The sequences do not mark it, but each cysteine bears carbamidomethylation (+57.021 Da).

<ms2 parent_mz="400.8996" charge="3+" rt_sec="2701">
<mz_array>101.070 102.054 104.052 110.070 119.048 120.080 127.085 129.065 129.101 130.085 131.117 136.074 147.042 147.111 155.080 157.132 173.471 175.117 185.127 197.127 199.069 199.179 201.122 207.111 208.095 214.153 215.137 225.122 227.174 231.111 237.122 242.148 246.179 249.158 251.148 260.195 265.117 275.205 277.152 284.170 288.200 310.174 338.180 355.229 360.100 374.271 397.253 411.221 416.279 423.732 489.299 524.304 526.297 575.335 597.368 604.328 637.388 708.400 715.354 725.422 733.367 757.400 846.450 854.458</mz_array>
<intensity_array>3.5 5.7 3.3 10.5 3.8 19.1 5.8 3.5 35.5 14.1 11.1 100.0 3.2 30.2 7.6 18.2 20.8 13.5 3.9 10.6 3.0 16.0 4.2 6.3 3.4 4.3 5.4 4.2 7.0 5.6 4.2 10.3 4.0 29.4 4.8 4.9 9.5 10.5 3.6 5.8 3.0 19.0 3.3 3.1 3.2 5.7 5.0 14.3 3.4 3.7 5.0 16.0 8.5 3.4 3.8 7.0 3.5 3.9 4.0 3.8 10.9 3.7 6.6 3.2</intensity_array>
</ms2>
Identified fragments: imm Q (101.070); imm E (102.054); y_1-18 (129.101); y_1-17 (130.085); y_1 (147.111); a_2 (214.153); b_2-17 (225.122); b_2 (242.148); y_2 (275.205); b_3 (355.229); y_3 (374.271); y_7(2+) (423.732); y_4 (489.299); y_5 (604.328); y_6-18 (715.354); y_6 (733.367); y_7 (846.450)
Likeliest peptide: LQLLEDDVKK
Match confidence: confident
PTMs: none; Formula: C53H93N13O18; Theoretical neutral mass: 1199.6762 Da; Intensity explained: 27%; Cleavages seen: 8 of 9; Neutral mass: 1199.677 Da; Stretches of unproven order: L1-Q2

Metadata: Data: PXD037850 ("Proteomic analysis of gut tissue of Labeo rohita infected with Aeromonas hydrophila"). The sample originates from Labeo rohita. Sample conditions: material: intestine tissue; treatment: vehicle (PBS injection); time: 48 hours post infection. Peptides were produced with trypsin as the protease. Note that the data were acquired on Orbitrap Fusion with HCD fragmentation.